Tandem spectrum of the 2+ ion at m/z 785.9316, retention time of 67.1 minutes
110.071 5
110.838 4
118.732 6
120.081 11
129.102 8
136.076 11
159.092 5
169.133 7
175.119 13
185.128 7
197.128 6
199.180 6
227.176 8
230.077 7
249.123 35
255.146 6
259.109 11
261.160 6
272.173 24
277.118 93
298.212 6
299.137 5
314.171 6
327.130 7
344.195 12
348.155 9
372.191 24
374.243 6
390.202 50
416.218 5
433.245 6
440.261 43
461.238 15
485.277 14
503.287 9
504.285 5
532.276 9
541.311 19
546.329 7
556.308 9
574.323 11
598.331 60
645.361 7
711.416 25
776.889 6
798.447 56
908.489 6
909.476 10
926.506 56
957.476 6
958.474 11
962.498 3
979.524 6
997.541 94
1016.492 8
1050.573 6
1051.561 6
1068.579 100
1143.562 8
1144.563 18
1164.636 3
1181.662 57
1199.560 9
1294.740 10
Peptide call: EFILAAQSIGTPAPR [very high, 99%]
Modifications: none
Formula: C71H115N19O21
Calculated monoisotopic mass: 1569.8515 Da
Mass error: -1.8 ppm
Share of listed intensity explained: 82%
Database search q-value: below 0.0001
Species: Paracoccus denitrificans
Precursor neutral mass: 1569.849 Da
Residues whose order the peaks leave open: E1-F2, P12-A13
Fragment ions:
110.071 5 n/a
110.838 4 n/a
118.732 6 n/a
120.081 11 imm F
129.102 8 n/a
136.076 11 n/a
159.092 5 n/a
169.133 7 n/a
175.119 13 y1
185.128 7 int(LA)
197.128 6 n/a
199.180 6 int(IL-CO)
227.176 8 int(IL)
230.077 7 n/a
249.123 35 a2
255.146 6 y2-NH3
259.109 11 b2-H2O
261.160 6 int(FI)
272.173 24 y2
277.118 93 b2
298.212 6 int(ILA)
299.137 5 n/a
314.171 6 n/a
327.130 7 n/a
344.195 12 n/a
348.155 9 n/a
372.191 24 b3-H2O
374.243 6 int(FIL)
390.202 50 b3
416.218 5 n/a
433.245 6 n/a
440.261 43 y4
461.238 15 n/a
485.277 14 b4-H2O
503.287 9 b4
504.285 5 n/a
532.276 9 n/a
541.311 19 y5
546.329 7 a5
556.308 9 b5-H2O
574.323 11 b5
598.331 60 y6
645.361 7 b6
711.416 25 y7
776.889 6 n/a
798.447 56 y8
908.489 6 y9-H2O
909.476 10 y9-NH3
926.506 56 y9
957.476 6 n/a
958.474 11 n/a
962.498 3 n/a
979.524 6 y10-H2O
997.541 94 y10
1016.492 8 n/a
1050.573 6 y11-H2O
1051.561 6 y11-NH3
1068.579 100 y11
1143.562 8 n/a
1144.563 18 n/a
1164.636 3 y12-NH3
1181.662 57 y12
1199.560 9 n/a
1294.740 10 y13

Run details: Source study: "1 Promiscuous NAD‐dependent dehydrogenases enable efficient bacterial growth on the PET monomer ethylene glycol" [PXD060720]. Biological source: Paracoccus denitrificans SD1. Sample conditions: material: cells. Digestion protease: trypsin. The fragmentation method was HCD, and the measurements were made on Orbitrap Exploris 480.